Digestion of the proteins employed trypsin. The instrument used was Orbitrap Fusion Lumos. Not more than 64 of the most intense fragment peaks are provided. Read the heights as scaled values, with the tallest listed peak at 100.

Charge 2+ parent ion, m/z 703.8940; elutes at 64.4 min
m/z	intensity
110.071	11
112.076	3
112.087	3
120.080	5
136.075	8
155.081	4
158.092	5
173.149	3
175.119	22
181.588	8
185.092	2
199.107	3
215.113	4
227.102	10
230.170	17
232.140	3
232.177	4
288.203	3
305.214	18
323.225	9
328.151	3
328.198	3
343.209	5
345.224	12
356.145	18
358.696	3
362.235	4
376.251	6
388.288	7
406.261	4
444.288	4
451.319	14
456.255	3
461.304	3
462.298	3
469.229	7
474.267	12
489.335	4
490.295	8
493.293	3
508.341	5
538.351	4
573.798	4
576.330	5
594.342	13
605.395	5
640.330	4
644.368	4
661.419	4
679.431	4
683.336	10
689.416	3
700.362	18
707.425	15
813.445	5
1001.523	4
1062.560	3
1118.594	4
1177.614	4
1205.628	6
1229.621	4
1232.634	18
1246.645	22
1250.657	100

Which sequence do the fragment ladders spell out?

The precursor, m/z 703.8940 with charge state 2+, has neutral mass 1405.773 Da.

Take water plus a proton (19.018) as the start and read the y series from the C-terminus:
y1 175.119: +156.101 = R
y2 232.140: +57.021 = G
y3 345.224: +113.084 = L/I
y4 474.267: +129.043 = E
y6 700.362: +226.095 = a gap, perhaps E + P
y7 813.445: +113.083 = L/I
y9 1001.523: +188.078 = a gap, perhaps G + M, or S + T
Going from the last y ion to the whole peptide (MH+): 405.26 = T with the terminal +304.21

b ladder as read from the N-terminus, with a proton (1.007) as the base:
b1 406.261: +405.254 = T with the terminal +304.21
b2 493.293: +87.032 = S
b3 594.342: +101.049 = T
b4 707.425: +113.083 = L/I
b? 1062.560: +355.135 = unidentified residues
MH+ minus water minus the last b ion: 326.21 = unidentified residues

These steps get as far as (tmtpro)-TSTL(226.095 Da)ELGR, leaving the gaps open. L = Leu or Ile.

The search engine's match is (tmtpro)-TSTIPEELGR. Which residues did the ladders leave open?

- PE: calculated 226.095, observed 226.095
The whole peptide comes to 1405.774 Da, against 1405.773 measured.

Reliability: almost certain, 99%
Ion assignments:
mz,ion
112.087,R-NH3 immonium
158.092,y1-NH3
175.119,y1
215.113,y2-NH3
232.140,y2
305.214,intact tag
328.198,y3-NH3
345.224,y3
356.145,internal-PEE
406.261,b1
456.255,y4-H2O
469.229,internal-IPEE
474.267,y4
493.293,b2
576.330,b3-H2O
594.342,b3
679.431,a4
683.336,y6-NH3
689.416,b4-H2O
700.362,y6
707.425,b4
813.445,y7
1001.523,y9
1062.560,b7